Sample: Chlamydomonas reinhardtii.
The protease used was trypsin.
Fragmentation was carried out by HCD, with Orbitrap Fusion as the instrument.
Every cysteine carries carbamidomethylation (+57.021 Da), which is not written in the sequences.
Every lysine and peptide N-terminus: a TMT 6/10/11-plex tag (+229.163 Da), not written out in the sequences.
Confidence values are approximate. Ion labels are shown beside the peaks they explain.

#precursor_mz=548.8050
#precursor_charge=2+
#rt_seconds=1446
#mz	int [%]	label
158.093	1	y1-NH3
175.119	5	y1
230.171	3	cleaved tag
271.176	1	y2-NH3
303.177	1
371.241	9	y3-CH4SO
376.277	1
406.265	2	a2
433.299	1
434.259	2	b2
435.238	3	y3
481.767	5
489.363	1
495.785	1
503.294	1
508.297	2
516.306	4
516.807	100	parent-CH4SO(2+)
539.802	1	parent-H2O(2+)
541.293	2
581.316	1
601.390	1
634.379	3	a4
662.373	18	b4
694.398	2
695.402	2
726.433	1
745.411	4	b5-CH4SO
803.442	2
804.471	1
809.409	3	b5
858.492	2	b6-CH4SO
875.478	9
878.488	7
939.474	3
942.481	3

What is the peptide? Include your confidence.
GFLDM(ox)LR, probability 95%

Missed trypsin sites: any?
No, none.

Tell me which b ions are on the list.
b2, b4 and b5.

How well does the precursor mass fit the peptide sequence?
Using the theoretical m/z of 548.8048, one obtains an error of +0.4 ppm.

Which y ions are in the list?
y1 and y3.